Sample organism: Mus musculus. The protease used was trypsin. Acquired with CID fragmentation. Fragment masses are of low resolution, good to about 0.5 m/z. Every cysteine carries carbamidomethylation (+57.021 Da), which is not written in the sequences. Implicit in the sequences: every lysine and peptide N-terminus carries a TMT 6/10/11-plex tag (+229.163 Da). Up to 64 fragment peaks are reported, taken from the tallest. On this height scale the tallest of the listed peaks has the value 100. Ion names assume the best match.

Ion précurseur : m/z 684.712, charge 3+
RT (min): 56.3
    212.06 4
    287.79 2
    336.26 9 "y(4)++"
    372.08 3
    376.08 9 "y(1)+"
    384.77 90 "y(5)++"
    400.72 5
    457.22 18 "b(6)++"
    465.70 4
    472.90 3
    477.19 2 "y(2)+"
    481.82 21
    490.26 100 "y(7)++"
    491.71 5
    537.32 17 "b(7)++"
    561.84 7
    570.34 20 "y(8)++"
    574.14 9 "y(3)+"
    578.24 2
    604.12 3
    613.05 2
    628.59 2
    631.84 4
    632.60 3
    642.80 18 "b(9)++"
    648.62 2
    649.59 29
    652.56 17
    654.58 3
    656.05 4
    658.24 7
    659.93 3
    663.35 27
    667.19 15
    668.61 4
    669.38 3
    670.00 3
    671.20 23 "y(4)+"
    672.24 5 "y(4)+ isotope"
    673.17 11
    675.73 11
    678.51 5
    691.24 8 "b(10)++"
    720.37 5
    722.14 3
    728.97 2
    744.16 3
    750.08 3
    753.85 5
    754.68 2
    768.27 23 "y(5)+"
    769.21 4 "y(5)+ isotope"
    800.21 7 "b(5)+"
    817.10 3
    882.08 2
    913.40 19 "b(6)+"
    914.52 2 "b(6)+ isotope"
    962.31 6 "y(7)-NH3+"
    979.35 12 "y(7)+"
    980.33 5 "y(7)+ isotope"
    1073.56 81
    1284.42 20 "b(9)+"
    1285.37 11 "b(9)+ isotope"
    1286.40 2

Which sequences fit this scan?
ELQEALCPNPPPTK (prob. 99%)

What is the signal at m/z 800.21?
mz=800.21; ion=b(5)+; description=the first 5 residues (ELQEA), charge 1+

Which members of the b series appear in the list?
b5, b6, b7, b9 and b10.

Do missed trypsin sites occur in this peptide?
No.

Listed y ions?
y1, y2, y3, y4, y5, y7 and y8.